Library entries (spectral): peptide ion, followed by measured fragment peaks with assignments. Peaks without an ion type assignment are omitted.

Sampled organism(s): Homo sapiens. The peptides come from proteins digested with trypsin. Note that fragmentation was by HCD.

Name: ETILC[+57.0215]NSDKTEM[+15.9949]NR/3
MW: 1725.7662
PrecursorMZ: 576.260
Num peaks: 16
203.103 48 a2+
213.087 63 b2-H2O+
231.098 42 b2+
326.172 69 b3-H2O+
498.721 65 y8++
555.743 264 y9++
603.763 290 y10-CH4SO++
627.250 148 y10-NH3++
635.760 999 y10++
660.302 210 y11-CH4SO++
666.286 196 y5+
692.301 700 y11++
748.846 152 y12++
749.347 173 y12++ isotope
794.383 64 y6+
996.443 43 y8+
ID confidence: almost certain

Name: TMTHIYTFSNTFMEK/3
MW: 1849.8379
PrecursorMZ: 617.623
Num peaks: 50
110.072 114 imm. H
120.081 999 imm. F
129.103 100 y1-H2O+
130.087 64 y1-NH3+
136.076 227 imm. Y
147.113 112 y1+
202.083 61 int. SN
205.101 177 a2+
216.099 44 int. NT
221.128 157 int. TF-CO
223.157 44 int. HI-CO
233.096 93 b2+
239.114 228 int. TH
249.123 75 int. TF
251.151 43 int. HI
258.146 179 y2-H2O+
261.091 59 int. ME
276.156 150 y2+
279.117 37 int. FM
285.120 52 int. SNT-H2O
303.131 49 int. SNT
352.199 176 int. THI
363.167 37 int. NTF
370.155 46 int. MTH
407.197 283 y3+
415.698 39 b7-H2O++
443.210 66 a4+
453.190 75 b4-H2O+
471.203 243 b4+
515.263 41 int. THIY
554.266 270 y4+
556.295 116 a5+
566.276 64 b5-H2O+
584.287 291 b5+
637.302 37 y5-H2O+
640.296 40 b11-H2O++
655.313 243 y5+
729.340 79 b6-H2O+
747.351 185 b6+
751.344 43 y6-H2O+
752.334 92 y6-NH3+
769.357 280 y6+
830.388 319 b7-H2O+
838.375 58 y7-H2O+
839.364 186 y7-NH3+
848.399 143 b7+
856.389 480 y7+
977.457 59 b8-H2O+
1003.452 106 y8+
1104.496 64 y9+
ID confidence: almost certain

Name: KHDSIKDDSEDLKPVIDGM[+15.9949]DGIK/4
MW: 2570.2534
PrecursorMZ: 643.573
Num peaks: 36
110.072 89 imm. H
129.103 999 y1-H2O+
130.087 65 y1-NH3+
147.113 109 y1+
242.187 78 y2-H2O+
266.161 72 b2+
310.212 40 int. PVI
317.219 163 y3+
332.110 48 int. DSE
381.188 45 b3+
425.242 40 int. PVID
432.246 39 y4+
470.232 53 b8++
530.772 133 y10++
563.296 50 b5-H2O+
581.306 116 b5+
611.547 67 y22++++
611.799 111 y22++++ isotope
612.049 75 y22++++ 2nd isotope
635.781 113 b11++
639.072 35 p-H2O++++
639.319 112 p-NH3++++
639.567 105 p-NH3++++ isotope
687.331 45 y7-CH4SO+
692.324 130 b12++
751.329 109 y7+
756.369 37 b13++
756.875 38 b13++ isotope
769.377 44 y21+++
800.416 53 y8-CH4SO+
815.061 89 y22+++
864.415 138 y8+
963.485 34 y9+
996.538 100 y10-CH4SO+
1060.537 210 y10+
1383.640 40 b12+
ID confidence: almost certain